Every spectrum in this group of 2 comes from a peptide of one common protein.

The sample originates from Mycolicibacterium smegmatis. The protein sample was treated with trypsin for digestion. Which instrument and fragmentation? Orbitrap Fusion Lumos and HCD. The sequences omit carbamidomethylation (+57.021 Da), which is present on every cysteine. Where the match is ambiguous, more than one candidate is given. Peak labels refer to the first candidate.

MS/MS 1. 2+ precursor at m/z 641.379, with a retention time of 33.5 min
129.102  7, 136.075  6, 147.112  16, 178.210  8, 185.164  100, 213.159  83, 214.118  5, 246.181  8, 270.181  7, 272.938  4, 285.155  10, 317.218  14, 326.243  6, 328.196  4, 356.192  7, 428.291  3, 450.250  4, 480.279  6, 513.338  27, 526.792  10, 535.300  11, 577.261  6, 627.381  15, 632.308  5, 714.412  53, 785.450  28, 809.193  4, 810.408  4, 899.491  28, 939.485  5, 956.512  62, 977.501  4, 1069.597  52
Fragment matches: y1-H2O 129.102; y1 147.112; a2 185.164; b2 213.159; y2 246.181; int(VLG) 270.181; int(LGN) 285.155; y3 317.218; b3 326.243; int(LGNA) 356.192; y9++ 450.250; b5-NH3 480.279; y5 513.338; y11-NH3++ 526.792; y11++ 535.300; y6 627.381; y7 714.412; y8 785.450; y9 899.491; y10-NH3 939.485; y10 956.512; y11 1069.597
Possible identities: {"LVLGNASNPVAVK": "99%"}

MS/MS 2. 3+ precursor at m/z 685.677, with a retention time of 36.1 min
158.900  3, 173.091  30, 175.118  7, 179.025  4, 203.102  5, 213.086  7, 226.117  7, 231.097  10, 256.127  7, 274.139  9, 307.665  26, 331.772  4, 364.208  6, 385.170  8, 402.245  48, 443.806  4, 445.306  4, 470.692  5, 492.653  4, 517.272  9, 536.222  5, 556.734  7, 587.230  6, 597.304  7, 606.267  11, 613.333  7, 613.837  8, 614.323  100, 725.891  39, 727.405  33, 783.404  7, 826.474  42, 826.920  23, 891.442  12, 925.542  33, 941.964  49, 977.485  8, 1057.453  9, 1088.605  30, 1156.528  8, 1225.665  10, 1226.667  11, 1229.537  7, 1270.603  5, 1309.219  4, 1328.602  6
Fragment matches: b2 173.091; y1 175.118; int(TE-CO) 203.102; int(DP) 213.086; int(PQ) 226.117; int(TE) 231.097; b3-H2O 256.127; b3 274.139; y6++ 307.665; y7++ 364.208; b4-H2O 385.170; y4 402.245; y5 517.272; b10-H2O++ 556.734; b6-H2O 587.230; b11-H2O++ 606.267; y11++ 613.333; y11++ 13C 613.837; y6 614.323; y13++ 725.891; y7 727.405; y14++ 783.404; y8 826.474; y15++ 826.920; y16++ 891.442; y9 925.542; y17++ 941.964; y18++ 977.485; y10 1088.605; y11 1225.665; y11 13C 1226.667; b11 1229.537; b12 1328.602
Possible identities: {"TATESDPQHYVVLPDGVAR": "99%"}

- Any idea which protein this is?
  ESX-1 secretion system ATPase EccB1 (eccB1, A0QNJ0).

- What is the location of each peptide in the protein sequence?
  LVLGNASNPVAVK (106-118), TATESDPQHYVVLPDGVAR (272-290).

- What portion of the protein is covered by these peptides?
  32 of the 479 residues, or 7%.